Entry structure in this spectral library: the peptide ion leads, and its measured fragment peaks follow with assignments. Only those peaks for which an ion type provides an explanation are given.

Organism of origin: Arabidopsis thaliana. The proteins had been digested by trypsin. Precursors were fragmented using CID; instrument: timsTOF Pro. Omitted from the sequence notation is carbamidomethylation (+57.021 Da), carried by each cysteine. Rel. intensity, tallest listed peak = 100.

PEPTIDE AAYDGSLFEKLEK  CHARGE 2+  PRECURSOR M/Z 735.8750
389.234	4	y3
517.350	5	y4
525.802	4	y9^2
565.234	4	b6
656.336	5	y11-NH3^2
660.311	2	b7-H2O
664.853	18	y11^2
700.367	16	y12^2
726.885	7	precursor-H2O^2
793.450	11	y6
906.533	8	y7
993.577	3	y8
1050.591	6	y9
1165.633	21	y10
1470.774	100	precursor
Confidence: 99%

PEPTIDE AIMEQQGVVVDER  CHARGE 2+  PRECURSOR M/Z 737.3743
304.164	32	y2
419.194	67	y3
518.263	29	y4
617.330	73	y5
645.316	30	y11^2
728.867	68	precursor-NH3^2
773.432	100	y7
1029.551	85	y9
Confidence: 99%

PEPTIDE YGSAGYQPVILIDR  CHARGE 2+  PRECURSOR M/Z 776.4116
308.127	22	b3
403.237	18	y3
408.191	9	a5
436.189	11	b5
516.314	13	y4
571.256	7	a6
581.239	14	b6-H2O
599.241	5	b6
629.407	21	y5
699.324	6	a7
727.305	13	b7
767.896	6	precursor-NH3^2
825.531	100	y7
953.596	34	y8
1018.530	5	b10-H2O
1173.678	24	y10
Confidence: 99%